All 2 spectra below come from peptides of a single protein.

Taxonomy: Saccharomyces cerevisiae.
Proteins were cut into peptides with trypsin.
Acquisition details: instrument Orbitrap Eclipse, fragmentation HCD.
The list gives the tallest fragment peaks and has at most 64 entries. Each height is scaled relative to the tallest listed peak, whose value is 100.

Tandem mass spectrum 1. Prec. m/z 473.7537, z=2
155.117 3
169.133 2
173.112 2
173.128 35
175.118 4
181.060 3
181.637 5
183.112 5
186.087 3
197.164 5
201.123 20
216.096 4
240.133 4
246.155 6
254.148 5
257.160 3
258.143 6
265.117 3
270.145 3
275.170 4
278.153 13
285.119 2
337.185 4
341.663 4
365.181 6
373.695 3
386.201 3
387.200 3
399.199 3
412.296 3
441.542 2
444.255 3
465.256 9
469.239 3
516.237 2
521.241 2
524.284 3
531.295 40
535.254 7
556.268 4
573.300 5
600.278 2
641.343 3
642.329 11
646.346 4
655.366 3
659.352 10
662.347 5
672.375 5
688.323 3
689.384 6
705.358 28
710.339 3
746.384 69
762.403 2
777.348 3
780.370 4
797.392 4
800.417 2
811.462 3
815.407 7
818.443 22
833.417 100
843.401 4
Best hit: ISSQGPVMK (0.99)
Peak identities: 278.153 (y(2)), 531.295 (y(5)), 659.352 (y(6)), 746.384 (y(7)), 373.695 (y(7)^2), 833.417 (y(8)), 201.123 (b(2)), 642.329 (y(6)-NH3), 365.181 (y(7)-NH3^2), 815.407 (y(8)-H2O), 183.112 (b(2)-H2O), 270.145 (b(3)-H2O), 173.128 (a(2)), 186.087 (int(QG)), 216.096 (int(SQ)), 254.148 (int(GPV))

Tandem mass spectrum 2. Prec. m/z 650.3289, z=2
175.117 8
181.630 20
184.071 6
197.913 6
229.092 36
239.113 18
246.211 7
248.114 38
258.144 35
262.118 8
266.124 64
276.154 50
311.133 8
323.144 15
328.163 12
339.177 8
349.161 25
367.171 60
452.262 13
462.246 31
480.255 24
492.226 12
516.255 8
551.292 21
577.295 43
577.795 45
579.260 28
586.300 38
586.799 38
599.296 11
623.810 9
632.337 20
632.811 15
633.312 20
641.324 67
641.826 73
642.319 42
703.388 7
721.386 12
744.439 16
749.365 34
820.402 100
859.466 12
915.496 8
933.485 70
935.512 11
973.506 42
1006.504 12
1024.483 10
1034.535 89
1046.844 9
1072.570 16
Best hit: GAHTIAVASTDEK (0.99)
Peak identities: 276.154 (y(2)), 492.226 (y(4)), 579.260 (y(5)), 749.365 (y(7)), 820.402 (y(8)), 933.485 (y(9)), 1034.535 (y(10)), 586.300 (y(11)^2), 266.124 (b(3)), 367.171 (b(4)), 480.255 (b(5)), 551.292 (b(6)), 258.144 (y(2)-H2O), 577.295 (y(11)-H2O^2), 248.114 (b(3)-H2O), 349.161 (b(4)-H2O), 462.246 (b(5)-H2O), 703.388 (b(8)-H2O), 339.177 (a(4)), 452.262 (a(5)), 641.324 (prec-H2O^2), 239.113 (int(HT)), 577.795 (y(11)-H2O^2 13C), 586.799 (y(11)^2 13C), 641.826 (prec-H2O^2 13C)

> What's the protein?
Probable quinone oxidoreductase (ZTA1, P38230).

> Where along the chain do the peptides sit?
ISSQGPVMK (105-113), GAHTIAVASTDEK (173-185).

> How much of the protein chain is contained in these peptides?
Out of 334 residues, 22; that is 7%.